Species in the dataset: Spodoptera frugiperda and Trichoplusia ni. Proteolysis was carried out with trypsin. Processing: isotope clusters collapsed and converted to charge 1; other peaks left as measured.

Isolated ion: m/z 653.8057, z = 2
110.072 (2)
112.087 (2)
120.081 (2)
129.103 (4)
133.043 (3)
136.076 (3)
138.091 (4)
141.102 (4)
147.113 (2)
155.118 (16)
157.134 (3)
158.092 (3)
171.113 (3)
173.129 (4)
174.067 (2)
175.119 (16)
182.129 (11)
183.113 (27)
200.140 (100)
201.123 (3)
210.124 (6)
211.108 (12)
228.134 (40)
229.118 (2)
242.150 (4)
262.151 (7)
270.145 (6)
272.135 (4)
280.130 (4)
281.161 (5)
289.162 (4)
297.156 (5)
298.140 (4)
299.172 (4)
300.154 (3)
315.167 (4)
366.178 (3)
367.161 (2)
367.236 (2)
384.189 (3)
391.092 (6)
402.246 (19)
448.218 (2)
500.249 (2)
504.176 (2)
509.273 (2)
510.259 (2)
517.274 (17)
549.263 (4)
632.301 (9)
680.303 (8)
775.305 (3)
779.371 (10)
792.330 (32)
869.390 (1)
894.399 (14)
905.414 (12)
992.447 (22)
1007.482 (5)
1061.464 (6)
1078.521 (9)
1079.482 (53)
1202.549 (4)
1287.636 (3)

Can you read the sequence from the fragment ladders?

Charge 2+ and m/z 653.8057 put the neutral mass of the precursor at 1305.597 Da.

y ladder from the C-terminus, baseline water + proton = 19.018:
y1 175.119: +156.101 = R
y2 289.162: +114.043 = N
y3 402.246: +113.084 = L/I
y4 517.274: +115.028 = D
y5 632.301: +115.027 = D
y6 792.330: +160.029 = C(+57.02)
y7 905.414: +113.084 = L/I
y8 992.447: +87.033 = S
y9 1079.482: +87.035 = S
Beyond the last y ion, up to the whole peptide (MH+): 227.12 = a gap (could be A + R, or L/I + N, or Q + V, in either order)

b ladder, read from the N-terminal end, beginning with a proton (1.007):
b2 228.134: +227.127 = a gap (could be A + R, or L/I + N, or Q + V, in either order)
b3 315.167: +87.033 = S

Putting the steps together: [227.127 Da]SSLC(+57.02)DDLNR. This is not a full sequence. L is written for L/I.

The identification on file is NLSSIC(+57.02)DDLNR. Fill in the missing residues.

NL accounts for the 227.127 gap (calc. 227.127).
Calculated mass 1305.598 Da; observed 1305.597 Da.

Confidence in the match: 99%
Peaks accounted for: 112.087 Imm-R-NH3; 133.043 Imm-C(cam); 158.092 y1-NH3; 173.129 internal LS-CO; 175.119 y1; 183.113 internal LS-H2O; 200.140 a2; 201.123 internal LS; 210.124 b2-H2O; 211.108 b2-NH3; 228.134 b2; 229.118 internal DL; 272.135 y2-NH3; 289.162 y2; 297.156 b3-H2O; 298.140 b3-NH3; 315.167 b3; 384.189 b4-H2O; 391.092 internal C(+57.02)DD; 402.246 y3; 500.249 y4-NH3; 504.176 internal IC(+57.02)DD; 517.274 y4; 632.301 y5; 775.305 y6-NH3; 792.330 y6; 905.414 y7; 992.447 y8; 1061.464 y9-H2O; 1079.482 y9